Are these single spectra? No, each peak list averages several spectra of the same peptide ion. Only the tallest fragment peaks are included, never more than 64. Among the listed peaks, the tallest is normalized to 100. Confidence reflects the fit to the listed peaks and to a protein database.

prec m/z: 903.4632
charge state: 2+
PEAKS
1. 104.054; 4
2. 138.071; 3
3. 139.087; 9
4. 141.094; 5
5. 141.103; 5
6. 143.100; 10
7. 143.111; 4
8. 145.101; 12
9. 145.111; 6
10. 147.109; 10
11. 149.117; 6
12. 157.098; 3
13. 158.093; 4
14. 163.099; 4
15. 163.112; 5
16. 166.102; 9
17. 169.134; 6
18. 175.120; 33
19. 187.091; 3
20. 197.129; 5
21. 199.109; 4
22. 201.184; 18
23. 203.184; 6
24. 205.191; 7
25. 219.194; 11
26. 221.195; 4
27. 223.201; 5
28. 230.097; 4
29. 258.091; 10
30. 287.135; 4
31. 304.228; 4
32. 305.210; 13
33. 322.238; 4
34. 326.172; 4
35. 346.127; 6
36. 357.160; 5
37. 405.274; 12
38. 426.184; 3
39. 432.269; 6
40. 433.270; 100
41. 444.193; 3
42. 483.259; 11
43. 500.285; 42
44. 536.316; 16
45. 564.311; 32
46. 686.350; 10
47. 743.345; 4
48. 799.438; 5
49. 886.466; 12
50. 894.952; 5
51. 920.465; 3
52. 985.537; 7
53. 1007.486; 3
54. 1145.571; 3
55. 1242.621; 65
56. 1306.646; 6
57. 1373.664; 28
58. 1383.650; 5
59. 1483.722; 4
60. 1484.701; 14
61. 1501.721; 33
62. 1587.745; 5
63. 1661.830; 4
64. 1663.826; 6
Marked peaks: 175.120 is y(1), 500.285 is y(4), 686.350 is y(6), 799.438 is y(7), 886.466 is y(8), 985.537 is y(9), 1145.571 is y(10), 1242.621 is y(11), 1373.664 is y(12), 433.270 is b(1), 564.311 is b(2), 920.465 is b(5), 1007.486 is b(6), 1306.646 is b(9), 158.093 is y(1)-17, 287.135 is y(2)-17, 483.259 is y(4)-17, 405.274 is a(1), 536.316 is a(2), 894.952 is p-17^2+, 169.134 is int(PV-28), 197.129 is int(PV), 230.097 is int(PC[Carbamidomethyl]-28), 258.091 is int(PC[Carbamidomethyl]), 326.172 is int(EPV), 357.160 is int(PC[Carbamidomethyl]V), 444.193 is int(PC[Carbamidomethyl]VS), 104.054 is imm M, 305.210 is intact tag
Possible peptides:
  [iTRAQ8plex]-QMPC[Carbamidomethyl]VSLGEPVER (very strong, 99%)
Calculated mass: 1804.9118 Da | Matched intensity: 65%

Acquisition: organism=Escherichia coli. Fragmentation by HCD.